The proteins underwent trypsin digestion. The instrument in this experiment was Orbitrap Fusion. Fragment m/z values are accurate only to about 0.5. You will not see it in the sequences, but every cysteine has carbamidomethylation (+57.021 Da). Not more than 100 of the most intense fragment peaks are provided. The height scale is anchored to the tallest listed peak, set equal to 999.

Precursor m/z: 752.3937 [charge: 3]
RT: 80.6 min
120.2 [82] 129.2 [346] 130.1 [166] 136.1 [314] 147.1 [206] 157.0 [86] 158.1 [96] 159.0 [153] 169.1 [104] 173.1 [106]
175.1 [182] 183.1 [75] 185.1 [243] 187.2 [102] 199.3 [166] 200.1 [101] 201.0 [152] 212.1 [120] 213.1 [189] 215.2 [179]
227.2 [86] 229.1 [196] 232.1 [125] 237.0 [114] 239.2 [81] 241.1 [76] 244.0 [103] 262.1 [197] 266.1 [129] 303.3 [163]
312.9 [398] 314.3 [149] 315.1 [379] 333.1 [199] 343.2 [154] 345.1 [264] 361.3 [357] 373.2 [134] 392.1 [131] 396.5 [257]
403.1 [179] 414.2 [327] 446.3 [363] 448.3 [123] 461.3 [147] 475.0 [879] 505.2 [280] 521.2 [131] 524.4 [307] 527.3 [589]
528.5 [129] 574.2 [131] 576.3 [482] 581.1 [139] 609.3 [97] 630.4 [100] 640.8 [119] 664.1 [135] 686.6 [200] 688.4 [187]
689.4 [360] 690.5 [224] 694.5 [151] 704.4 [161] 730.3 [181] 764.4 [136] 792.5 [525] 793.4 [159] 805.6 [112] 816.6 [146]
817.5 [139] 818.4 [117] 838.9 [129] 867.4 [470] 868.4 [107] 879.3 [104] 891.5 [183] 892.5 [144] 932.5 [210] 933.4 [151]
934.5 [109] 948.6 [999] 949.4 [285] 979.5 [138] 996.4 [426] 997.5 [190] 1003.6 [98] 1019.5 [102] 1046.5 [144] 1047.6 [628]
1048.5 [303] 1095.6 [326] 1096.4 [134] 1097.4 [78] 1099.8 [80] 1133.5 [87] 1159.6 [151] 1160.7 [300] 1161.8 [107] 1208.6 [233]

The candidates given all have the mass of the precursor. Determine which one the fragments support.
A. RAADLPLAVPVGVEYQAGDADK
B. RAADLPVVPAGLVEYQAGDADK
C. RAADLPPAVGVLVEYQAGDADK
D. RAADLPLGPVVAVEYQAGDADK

Choice C (RAADLPPAVGVLVEYQAGDADK).

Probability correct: 0.99
Identified fragments:
| m/z | ion |
|---|---|
| 948.6 | b10 |
| 475.0 | b10^2 |
| 1047.6 | b11 |
| 527.3 | b5 |
| 792.5 | b8 |
| 576.3 | y6 |
| 867.4 | y8 |
| 996.4 | y9 |
| 312.9 | b6^2 |
| 446.3 | b9^2 |
| 361.3 | b7^2 |
| 129.2 | a1 or y1-H2O |
| 414.2 | b4 |
| 1095.6 | y10 |
| 136.1 | imm Y |
| 524.4 | b11^2 |
| 1048.5 | b11 iso1 |
| 1160.7 | b12 |
| 949.4 | b10 iso1 |
| 505.2 | y5 |
| 1208.6 | y11 |
| 147.1 | y1 |
| 333.1 | y3 |
| 262.1 | y2 |
| 997.5 | y9 iso1 |
| 891.5 | b9 |
| 704.4 | y7 |
| 793.4 | b8 iso1 |
| 816.6 | y16^2 |
| 581.1 | b12^2 |
| 1096.4 | y10 iso1 |
| 448.3 | y4 |
| 1161.8 | b12 iso1 |
| 868.4 | y8 iso1 |
| 630.4 | b13^2 |